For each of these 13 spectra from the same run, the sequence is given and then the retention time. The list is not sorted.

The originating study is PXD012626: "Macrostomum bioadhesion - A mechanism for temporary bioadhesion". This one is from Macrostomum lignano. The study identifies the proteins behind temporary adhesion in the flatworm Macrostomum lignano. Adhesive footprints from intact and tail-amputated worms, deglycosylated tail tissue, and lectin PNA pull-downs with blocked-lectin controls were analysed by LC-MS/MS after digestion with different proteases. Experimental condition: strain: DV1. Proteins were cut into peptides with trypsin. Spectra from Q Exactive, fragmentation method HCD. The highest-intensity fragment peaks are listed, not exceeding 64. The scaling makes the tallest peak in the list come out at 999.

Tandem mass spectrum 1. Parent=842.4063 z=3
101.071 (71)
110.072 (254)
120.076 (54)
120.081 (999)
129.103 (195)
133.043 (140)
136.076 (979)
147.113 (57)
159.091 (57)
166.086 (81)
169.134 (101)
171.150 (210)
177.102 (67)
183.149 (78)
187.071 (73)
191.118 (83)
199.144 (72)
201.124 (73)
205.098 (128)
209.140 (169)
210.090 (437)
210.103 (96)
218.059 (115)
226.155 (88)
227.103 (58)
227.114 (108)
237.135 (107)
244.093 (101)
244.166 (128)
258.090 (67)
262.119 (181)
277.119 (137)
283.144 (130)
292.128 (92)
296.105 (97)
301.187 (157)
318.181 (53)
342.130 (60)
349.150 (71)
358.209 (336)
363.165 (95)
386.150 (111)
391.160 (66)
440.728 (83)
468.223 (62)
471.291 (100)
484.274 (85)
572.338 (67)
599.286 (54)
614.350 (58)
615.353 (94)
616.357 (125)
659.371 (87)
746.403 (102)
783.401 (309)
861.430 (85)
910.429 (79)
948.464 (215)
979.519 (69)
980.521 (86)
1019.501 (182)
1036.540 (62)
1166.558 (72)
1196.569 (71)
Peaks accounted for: 147.113 [y1 +K]; 244.166 [y2 +P]; 301.187 [y3 +G]; 358.209 [y4 +G]; 471.291 [y5 +L]; 572.338 [y6 +T]; 659.371 [y7 +S]; 746.403 [y8 +S]; 861.430 [y9 +D]; 948.464 [y10 +S]; 1019.501 [y11 +A]; 1166.558 [y12 +F]; 199.144 [b2 +VV]; 783.401 [b7]; 440.728 [b8 2+ +P]; 979.519 [b9 +V]; 1036.540 [b10 +G]; 1196.569 [b11 +C[Carbamidomethyl]]; 129.103 [y1-H2O]; 226.155 [y2-H2O]; 171.150 [a2]; 218.059 [int. GC[Carbamidomethyl]]; 227.103 [int. PE]; 342.130 [int. PED]; 120.081 [Imm-F]; 133.043 [Imm-C(cam)]; 136.076 [Imm-Y]; 980.521 [b9 13C]
Peptide candidates:
1. VVSRPEDPVGC[Carbamidomethyl]YFASDSSTLGGPK (prob. 0.99)
Recorded at 38.9 min

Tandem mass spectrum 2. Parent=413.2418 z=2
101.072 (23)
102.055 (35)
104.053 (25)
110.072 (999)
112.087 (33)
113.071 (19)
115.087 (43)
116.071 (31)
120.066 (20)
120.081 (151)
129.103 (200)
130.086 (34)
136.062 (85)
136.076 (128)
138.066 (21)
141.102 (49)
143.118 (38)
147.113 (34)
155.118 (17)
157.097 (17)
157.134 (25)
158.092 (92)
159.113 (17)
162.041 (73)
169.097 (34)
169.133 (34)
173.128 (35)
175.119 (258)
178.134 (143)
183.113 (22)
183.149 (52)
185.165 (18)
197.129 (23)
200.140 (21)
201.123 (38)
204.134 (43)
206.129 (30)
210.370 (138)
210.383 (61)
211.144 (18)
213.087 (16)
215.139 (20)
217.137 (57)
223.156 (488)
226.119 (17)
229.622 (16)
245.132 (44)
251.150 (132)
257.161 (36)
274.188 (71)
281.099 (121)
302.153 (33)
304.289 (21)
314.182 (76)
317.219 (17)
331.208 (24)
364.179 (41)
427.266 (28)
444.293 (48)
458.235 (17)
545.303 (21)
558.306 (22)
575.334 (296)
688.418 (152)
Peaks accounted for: 175.119 [y1 +R]; 274.188 [y2 +V]; 331.208 [y3 +G]; 444.293 [y4 +L]; 575.334 [y5 +M]; 688.418 [y6 +I]; 251.150 [b2 +HI]; 158.092 [y1-NH3]; 257.161 [y2-NH3]; 314.182 [y3-NH3]; 427.266 [y4-NH3]; 558.306 [y5-NH3]; 364.179 [b3-H2O]; 223.156 [a2]; 129.103 [int. GV-CO]; 157.097 [int. GV]; 217.137 [int. IM-CO]; 245.132 [int. IM]; 302.153 [int. MLG]; 104.053 [Imm-M]; 110.072 [Imm-H]; 112.087 [Imm-R-NH3]
Peptide candidates:
1. HIMLGVR (prob. 0.99)
Recorded at 25.1 min

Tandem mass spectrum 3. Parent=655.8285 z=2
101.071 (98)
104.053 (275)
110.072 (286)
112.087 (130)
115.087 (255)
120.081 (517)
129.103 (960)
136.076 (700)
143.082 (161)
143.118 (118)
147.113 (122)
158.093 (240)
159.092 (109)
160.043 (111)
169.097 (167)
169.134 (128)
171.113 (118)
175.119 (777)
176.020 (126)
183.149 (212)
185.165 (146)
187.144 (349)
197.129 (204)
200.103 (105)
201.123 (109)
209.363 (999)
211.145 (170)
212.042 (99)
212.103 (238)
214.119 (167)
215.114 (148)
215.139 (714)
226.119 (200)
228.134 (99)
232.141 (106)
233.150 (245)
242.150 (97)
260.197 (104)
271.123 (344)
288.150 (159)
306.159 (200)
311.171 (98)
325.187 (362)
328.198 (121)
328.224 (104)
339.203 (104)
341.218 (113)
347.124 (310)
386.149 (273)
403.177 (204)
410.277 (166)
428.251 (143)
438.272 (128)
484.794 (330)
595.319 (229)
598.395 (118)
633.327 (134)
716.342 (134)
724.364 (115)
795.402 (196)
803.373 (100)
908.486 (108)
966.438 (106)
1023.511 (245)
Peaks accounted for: 175.119 [y1 +R]; 232.141 [y2 +G]; 595.319 [y5 +SYL]; 724.364 [y6 +E]; 795.402 [y7 +A]; 908.486 [y8 +I]; 1023.511 [y9 +D]; 288.150 [b2 +MR]; 403.177 [b3 +D]; 716.342 [b6 +IAE]; 803.373 [b7 +S]; 966.438 [b8 +Y]; 158.093 [y1-NH3]; 215.114 [y2-NH3]; 328.198 [y3-NH3]; 271.123 [b2-NH3]; 386.149 [b3-NH3]; 104.053 [Imm-M]; 112.087 [Imm-R-NH3]; 136.076 [Imm-Y]
Peptide candidates:
1. MRDIAESYLGR (prob. 0.99)
Recorded at 32.0 min

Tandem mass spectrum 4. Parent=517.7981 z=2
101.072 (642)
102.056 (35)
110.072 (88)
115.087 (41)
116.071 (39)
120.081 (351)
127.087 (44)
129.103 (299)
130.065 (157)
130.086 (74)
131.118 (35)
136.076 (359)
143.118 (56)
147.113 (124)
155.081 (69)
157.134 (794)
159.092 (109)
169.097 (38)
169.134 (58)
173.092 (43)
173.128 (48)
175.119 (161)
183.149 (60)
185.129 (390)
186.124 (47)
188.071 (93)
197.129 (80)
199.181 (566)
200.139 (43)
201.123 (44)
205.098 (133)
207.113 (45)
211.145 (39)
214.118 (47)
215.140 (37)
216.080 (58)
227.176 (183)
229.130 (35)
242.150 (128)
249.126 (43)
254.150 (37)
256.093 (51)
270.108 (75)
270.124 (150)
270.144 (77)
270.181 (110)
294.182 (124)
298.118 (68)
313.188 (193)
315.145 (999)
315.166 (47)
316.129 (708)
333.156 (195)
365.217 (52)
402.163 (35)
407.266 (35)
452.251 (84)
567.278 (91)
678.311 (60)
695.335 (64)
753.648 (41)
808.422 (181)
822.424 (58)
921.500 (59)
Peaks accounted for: 147.113 [y1 +K]; 294.182 [y2 +F]; 365.217 [y3 +A]; 452.251 [y4 +S]; 567.278 [y5 +D]; 695.335 [y6 +Q]; 808.422 [y7 +L]; 921.500 [y8 +L]; 227.176 [b2 +LL]; 129.103 [y1-H2O]; 130.086 [y1-NH3]; 678.311 [y6-NH3]; 199.181 [a2]; 402.163 [int. QDSA]; 101.072 [Imm-Q]; 120.081 [Imm-F]
Peptide candidates:
1. LLLQDSAFK (prob. 0.99)
Recorded at 37.7 min

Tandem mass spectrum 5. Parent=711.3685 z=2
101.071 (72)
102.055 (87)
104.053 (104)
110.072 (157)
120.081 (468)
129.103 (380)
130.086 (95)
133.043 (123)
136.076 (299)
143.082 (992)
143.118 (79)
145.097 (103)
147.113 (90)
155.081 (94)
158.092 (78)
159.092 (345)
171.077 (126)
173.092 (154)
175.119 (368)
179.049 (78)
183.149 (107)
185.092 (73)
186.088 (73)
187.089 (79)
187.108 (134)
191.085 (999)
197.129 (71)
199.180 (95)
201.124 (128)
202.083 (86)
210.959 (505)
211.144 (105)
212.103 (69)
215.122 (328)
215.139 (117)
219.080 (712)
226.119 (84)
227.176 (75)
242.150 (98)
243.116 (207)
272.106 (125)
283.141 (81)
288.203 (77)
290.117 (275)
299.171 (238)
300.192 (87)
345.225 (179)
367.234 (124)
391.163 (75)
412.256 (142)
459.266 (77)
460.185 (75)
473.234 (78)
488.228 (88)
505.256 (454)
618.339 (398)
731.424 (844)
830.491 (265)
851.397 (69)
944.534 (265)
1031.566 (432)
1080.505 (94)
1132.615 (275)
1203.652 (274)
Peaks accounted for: 175.119 [y1 +R]; 288.203 [y2 +L]; 345.225 [y3 +G]; 505.256 [y4 +C[Carbamidomethyl]]; 618.339 [y5 +I]; 731.424 [y6 +L]; 830.491 [y7 +V]; 944.534 [y8 +N]; 1031.566 [y9 +S]; 1132.615 [y10 +T]; 1203.652 [y11 +A]; 219.080 [b2 +SM]; 290.117 [b3 +A]; 391.163 [b4 +T]; 158.092 [y1-NH3]; 488.228 [y4-NH3]; 272.106 [b3-H2O]; 460.185 [b5-H2O]; 191.085 [a2]; 145.097 [int. AT-CO]; 155.081 [int. AT-H2O]; 173.092 [int. AT]; 199.180 [int. LI-CO]; 202.083 [int. SN]; 227.176 [int. LI]; 104.053 [Imm-M]; 133.043 [Imm-C(cam)]
Peptide candidates:
1. SMATSNVLIC[Carbamidomethyl]GLR (prob. 0.99)
Recorded at 41.4 min

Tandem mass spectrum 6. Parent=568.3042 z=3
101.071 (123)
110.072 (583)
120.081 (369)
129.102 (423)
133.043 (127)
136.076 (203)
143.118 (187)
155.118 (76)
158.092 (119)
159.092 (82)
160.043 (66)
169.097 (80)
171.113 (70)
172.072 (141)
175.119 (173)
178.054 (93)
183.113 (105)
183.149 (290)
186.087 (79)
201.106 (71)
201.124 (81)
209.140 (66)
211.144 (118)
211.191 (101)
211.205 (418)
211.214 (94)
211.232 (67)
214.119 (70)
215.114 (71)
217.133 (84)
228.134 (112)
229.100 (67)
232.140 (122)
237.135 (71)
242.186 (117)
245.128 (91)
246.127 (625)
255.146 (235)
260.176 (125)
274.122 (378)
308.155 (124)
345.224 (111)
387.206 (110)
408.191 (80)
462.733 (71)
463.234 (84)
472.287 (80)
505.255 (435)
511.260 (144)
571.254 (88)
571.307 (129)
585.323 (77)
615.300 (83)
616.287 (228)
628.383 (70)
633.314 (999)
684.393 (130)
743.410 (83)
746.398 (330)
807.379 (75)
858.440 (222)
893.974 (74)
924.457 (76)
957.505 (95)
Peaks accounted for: 232.140 [y2 +RG]; 345.224 [y3 +I]; 505.255 [y4 +C[Carbamidomethyl]]; 633.314 [y5 +Q]; 746.398 [y6 +I]; 274.122 [b2 +C[Carbamidomethyl]I]; 387.206 [b3 +L]; 628.383 [b5 +KI]; 743.410 [b6 +D]; 858.440 [b7 +D]; 957.505 [b8 +V]; 215.114 [y2-NH3]; 616.287 [y5-NH3]; 133.043 [a1]; 246.127 [a2]; 101.071 [Imm-Q]
Peptide candidates:
1. C[Carbamidomethyl]ILKIDDVIQC[Carbamidomethyl]IRG (prob. 0.99)
Recorded at 48.4 min

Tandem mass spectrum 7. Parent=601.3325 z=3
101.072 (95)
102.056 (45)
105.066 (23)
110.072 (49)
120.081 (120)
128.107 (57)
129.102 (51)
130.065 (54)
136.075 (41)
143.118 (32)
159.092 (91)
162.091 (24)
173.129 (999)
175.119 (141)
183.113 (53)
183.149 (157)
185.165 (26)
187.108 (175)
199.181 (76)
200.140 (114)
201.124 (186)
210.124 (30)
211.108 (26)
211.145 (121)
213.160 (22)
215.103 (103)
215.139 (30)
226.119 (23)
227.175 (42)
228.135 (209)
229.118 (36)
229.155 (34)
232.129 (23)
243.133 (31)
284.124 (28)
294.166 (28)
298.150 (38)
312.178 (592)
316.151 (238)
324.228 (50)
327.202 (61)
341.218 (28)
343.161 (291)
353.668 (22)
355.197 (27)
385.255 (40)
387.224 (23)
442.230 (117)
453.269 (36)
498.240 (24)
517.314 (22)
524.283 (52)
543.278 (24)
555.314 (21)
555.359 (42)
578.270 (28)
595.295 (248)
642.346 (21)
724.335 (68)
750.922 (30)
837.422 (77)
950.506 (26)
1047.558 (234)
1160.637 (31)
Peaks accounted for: 175.119 [y1 +R]; 312.178 [y2 +H]; 498.240 [y4 +AD]; 595.295 [y5 +P]; 298.150 [y5 2+]; 724.335 [y6 +E]; 837.422 [y7 +L]; 950.506 [y8 +L]; 1047.558 [y9 +P]; 524.283 [y9 2+]; 1160.637 [y10 +L]; 201.124 [b2 +SI]; 316.151 [b3 +D]; 543.278 [b5 +VQ]; 642.346 [b6 +V]; 294.166 [y2-H2O]; 578.270 [y5-NH3]; 353.668 [y6-H2O 2+]; 183.113 [b2-H2O]; 173.129 [a2]; 183.149 [int. LP-CO]; 185.165 [int. VL-CO]; 187.108 [int. DV-CO]; 199.181 [int. LL-CO]; 200.140 [int. VQ-CO]; 211.145 [int. LP]; 213.160 [int. VL]; 215.103 [int. DV]; 215.139 [int. LE-CO]; 227.175 [int. LL]; 228.135 [int. VQ]; 229.118 [int. ID]; 243.133 [int. LE]; 284.124 [int. PAD]; 324.228 [int. LPL]; 327.202 [int. VQV]; 341.218 [int. QVL]; 343.161 [int. DVQ]; 442.230 [int. DVQV]; 453.269 [int. PLLE]; 101.072 [Imm-Q]; 102.056 [Imm-E]; 110.072 [Imm-H]
Peptide candidates:
1. SIDVQVLPLLEPADHR (prob. 0.99)
Recorded at 49.2 min

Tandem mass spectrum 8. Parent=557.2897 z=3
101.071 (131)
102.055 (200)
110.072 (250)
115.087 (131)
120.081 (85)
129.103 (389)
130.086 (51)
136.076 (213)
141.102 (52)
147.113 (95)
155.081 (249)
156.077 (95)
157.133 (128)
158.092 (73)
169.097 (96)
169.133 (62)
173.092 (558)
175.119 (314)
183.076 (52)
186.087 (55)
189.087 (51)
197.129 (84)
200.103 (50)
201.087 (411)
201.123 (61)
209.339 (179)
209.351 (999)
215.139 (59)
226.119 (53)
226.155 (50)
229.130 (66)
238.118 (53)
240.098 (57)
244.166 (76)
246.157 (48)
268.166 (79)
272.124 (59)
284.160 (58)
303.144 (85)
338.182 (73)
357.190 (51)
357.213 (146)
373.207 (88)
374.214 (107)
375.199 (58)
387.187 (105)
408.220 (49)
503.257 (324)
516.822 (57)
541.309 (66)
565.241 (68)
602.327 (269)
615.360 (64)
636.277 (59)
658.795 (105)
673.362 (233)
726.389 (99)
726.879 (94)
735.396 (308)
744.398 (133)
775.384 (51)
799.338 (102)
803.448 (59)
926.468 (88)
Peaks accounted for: 175.119 [y1 +R]; 246.157 [y2 +A]; 374.214 [y3 +Q]; 503.257 [y4 +E]; 602.327 [y5 +V]; 673.362 [y6 +A]; 744.398 [y7 +A]; 735.396 [y14 2+]; 201.087 [b2 +AE]; 272.124 [b3 +A]; 926.468 [b9]; 158.092 [y1-NH3]; 229.130 [y2-NH3]; 357.190 [y3-NH3]; 726.389 [y7-H2O]; 726.879 [y14-NH3 2+]; 183.076 [b2-H2O]; 173.092 [a2]; 101.071 [Imm-Q]; 102.055 [Imm-E]
Peptide candidates:
1. AEAARIEGQAAVEQAR (prob. 0.99)
Recorded at 23.1 min

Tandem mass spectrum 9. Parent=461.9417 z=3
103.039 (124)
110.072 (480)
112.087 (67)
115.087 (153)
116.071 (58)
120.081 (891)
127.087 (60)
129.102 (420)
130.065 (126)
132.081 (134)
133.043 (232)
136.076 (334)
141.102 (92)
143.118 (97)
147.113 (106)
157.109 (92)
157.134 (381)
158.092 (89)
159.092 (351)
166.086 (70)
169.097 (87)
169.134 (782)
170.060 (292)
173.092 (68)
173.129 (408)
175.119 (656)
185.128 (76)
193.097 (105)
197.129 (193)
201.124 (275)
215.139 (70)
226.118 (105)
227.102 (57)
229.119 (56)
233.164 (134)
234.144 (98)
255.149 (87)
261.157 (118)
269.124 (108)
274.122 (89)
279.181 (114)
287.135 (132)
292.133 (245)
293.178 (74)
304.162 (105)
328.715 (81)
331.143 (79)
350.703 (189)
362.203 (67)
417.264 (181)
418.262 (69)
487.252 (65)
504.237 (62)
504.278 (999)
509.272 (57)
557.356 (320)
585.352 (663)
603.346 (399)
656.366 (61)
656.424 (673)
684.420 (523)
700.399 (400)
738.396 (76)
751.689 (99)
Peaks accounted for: 175.119 [y1 +R]; 304.162 [y2 +E]; 504.278 [y4 +SL]; 603.346 [y5 +V]; 700.399 [y6 +P]; 350.703 [y6 2+]; 261.157 [b2 +FI]; 417.264 [b3 +R]; 585.352 [b5 +PA]; 293.178 [b5 2+]; 684.420 [b6 +V]; 157.109 [y1-H2O]; 158.092 [y1-NH3]; 287.135 [y2-NH3]; 487.252 [y4-NH3]; 233.164 [a2]; 557.356 [a5]; 656.424 [a6]; 141.102 [int. PA-CO]; 169.097 [int. PA]; 169.134 [int. VP-CO]; 173.129 [int. SL-CO]; 197.129 [int. VP]; 201.124 [int. SL]; 112.087 [Imm-R-NH3]; 120.081 [Imm-F]
Peptide candidates:
1. FIRPAVPVSLER (prob. 0.99)
Recorded at 35.4 min

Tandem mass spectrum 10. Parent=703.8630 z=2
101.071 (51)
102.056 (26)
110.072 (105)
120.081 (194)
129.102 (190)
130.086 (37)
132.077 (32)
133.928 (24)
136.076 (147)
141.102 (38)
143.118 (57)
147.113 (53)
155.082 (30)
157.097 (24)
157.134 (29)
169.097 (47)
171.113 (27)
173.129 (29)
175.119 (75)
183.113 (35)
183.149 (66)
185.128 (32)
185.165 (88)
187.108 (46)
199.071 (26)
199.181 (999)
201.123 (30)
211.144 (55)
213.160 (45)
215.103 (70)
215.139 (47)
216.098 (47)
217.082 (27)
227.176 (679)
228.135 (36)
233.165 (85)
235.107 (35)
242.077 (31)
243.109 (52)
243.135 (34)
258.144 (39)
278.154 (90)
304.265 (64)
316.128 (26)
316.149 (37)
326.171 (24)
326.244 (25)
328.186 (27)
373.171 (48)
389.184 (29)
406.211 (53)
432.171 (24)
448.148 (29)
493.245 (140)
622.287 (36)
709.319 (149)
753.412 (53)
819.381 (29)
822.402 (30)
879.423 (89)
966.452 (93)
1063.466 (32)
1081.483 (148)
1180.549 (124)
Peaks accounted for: 147.113 [y1 +K]; 278.154 [y2 +M]; 406.211 [y3 +Q]; 493.245 [y4 +S]; 622.287 [y5 +E]; 709.319 [y6 +S]; 822.402 [y7 +L]; 879.423 [y8 +G]; 966.452 [y9 +S]; 1081.483 [y10 +D]; 1180.549 [y11 +V]; 227.176 [b2 +LL]; 326.244 [b3 +V]; 129.102 [y1-H2O]; 130.086 [y1-NH3]; 389.184 [y3-NH3]; 1063.466 [y10-H2O]; 199.181 [a2]; 143.118 [int. GL-CO]; 171.113 [int. GL]; 173.129 [int. LS-CO]; 183.113 [int. LS-H2O]; 185.165 [int. LV-CO]; 187.108 [int. VD-CO]; 199.071 [int. SE-H2O]; 201.123 [int. LS]; 213.160 [int. LV]; 215.103 [int. VD]; 216.098 [int. SQ]; 217.082 [int. SE]; 258.144 [int. SGL]; 328.186 [int. LVD]; 373.171 [int. DSGL]; 432.171 [int. SESQ]; 101.071 [Imm-Q]; 102.056 [Imm-E]
Peptide candidates:
1. LLVDSGLSESQMK (prob. 0.99)
Recorded at 34.6 min

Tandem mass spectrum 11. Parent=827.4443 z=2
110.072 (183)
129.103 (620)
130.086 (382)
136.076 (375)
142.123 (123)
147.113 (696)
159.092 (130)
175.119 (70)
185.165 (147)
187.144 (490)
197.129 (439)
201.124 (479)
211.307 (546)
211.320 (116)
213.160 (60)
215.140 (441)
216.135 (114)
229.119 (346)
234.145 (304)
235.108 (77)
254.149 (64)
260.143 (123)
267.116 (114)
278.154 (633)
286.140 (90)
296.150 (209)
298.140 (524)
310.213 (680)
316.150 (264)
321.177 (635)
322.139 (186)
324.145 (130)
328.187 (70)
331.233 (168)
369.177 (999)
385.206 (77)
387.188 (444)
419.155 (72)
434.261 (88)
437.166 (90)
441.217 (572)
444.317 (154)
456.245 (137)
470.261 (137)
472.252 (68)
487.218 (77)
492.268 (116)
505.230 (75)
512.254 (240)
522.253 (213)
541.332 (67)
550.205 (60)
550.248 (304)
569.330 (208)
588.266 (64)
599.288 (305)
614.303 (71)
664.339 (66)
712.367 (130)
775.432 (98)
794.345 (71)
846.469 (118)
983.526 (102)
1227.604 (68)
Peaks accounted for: 147.113 [y1 +K]; 234.145 [y2 +S]; 321.177 [y3 +S]; 434.261 [y4 +I]; 775.432 [y7 +NNL]; 846.469 [y8 +A]; 983.526 [y9 +H]; 492.268 [y9 2+]; 1227.604 [y11 +DE]; 614.303 [y11 2+]; 215.140 [b2 +IT]; 129.103 [y1-H2O]; 130.086 [y1-NH3]; 216.135 [y2-H2O]; 197.129 [b2-H2O]; 310.213 [b3-H2O]; 187.144 [a2]; 328.187 [int. LVD]; 110.072 [Imm-H]
Peptide candidates:
1. ITLVDEHANNLISSK (prob. 0.99)
Recorded at 33.4 min

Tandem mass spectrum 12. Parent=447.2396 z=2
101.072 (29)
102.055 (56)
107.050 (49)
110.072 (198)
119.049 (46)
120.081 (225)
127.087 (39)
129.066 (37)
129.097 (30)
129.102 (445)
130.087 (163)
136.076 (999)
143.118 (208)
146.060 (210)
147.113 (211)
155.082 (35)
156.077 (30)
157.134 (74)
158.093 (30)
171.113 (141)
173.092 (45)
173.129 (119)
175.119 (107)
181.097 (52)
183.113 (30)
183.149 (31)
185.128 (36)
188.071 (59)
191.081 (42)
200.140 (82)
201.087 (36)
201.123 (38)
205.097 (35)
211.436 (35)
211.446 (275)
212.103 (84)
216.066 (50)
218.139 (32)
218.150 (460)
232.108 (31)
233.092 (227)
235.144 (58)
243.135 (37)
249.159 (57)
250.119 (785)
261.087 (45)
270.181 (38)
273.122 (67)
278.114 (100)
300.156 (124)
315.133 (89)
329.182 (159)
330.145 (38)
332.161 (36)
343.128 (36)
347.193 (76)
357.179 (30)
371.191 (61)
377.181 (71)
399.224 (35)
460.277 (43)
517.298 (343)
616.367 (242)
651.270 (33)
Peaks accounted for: 147.113 [y1 +K]; 218.150 [y2 +A]; 347.193 [y3 +E]; 460.277 [y4 +L]; 517.298 [y5 +G]; 616.367 [y6 +V]; 278.114 [b2 +NY]; 377.181 [b3 +V]; 129.102 [y1-H2O]; 130.087 [y1-NH3]; 200.140 [y2-H2O]; 201.123 [y2-NH3]; 329.182 [y3-H2O]; 261.087 [b2-NH3]; 250.119 [a2]; 143.118 [int. GL-CO]; 171.113 [int. GL]; 173.092 [int. EA-CO]; 201.087 [int. EA]; 243.135 [int. LE]; 270.181 [int. VGL]; 300.156 [int. GLE]; 371.191 [int. GLEA]; 399.224 [int. VGLE]; 102.055 [Imm-E]; 136.076 [Imm-Y]
Peptide candidates:
1. NYVGLEAK (prob. 0.99)
Recorded at 24.9 min

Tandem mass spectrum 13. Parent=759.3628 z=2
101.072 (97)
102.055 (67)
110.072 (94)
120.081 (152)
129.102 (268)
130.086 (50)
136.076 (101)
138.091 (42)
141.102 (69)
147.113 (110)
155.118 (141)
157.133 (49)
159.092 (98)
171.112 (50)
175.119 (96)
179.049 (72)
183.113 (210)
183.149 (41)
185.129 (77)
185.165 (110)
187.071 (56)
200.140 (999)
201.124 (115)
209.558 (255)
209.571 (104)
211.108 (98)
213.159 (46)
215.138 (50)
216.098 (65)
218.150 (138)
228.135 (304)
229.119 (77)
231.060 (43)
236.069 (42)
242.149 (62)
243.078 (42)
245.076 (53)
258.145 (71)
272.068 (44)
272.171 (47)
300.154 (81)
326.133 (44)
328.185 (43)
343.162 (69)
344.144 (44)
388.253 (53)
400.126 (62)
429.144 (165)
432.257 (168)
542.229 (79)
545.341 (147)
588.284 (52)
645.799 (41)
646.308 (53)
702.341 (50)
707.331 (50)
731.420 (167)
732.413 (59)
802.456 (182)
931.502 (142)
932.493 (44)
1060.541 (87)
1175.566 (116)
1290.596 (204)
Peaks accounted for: 147.113 [y1 +K]; 432.257 [y3 +RE]; 545.341 [y4 +I]; 731.420 [y5 +W]; 802.456 [y6 +A]; 931.502 [y7 +E]; 1060.541 [y8 +E]; 1175.566 [y9 +D]; 588.284 [y9 2+]; 1290.596 [y10 +D]; 645.799 [y10 2+]; 702.341 [y11 2+ +L]; 228.135 [b2 +NL]; 343.162 [b3 +D]; 129.102 [y1-H2O]; 130.086 [y1-NH3]; 258.145 [y2-H2O]; 211.108 [b2-NH3]; 326.133 [b3-NH3]; 200.140 [a2]; 201.124 [int. LD-CO]; 229.119 [int. LD]; 231.060 [int. DD]; 245.076 [int. DE]; 344.144 [int. LDD]; 102.055 [Imm-E]; 159.092 [Imm-W]
Peptide candidates:
1. NLDDEEAWIREK (prob. 0.99)
Recorded at 34.8 min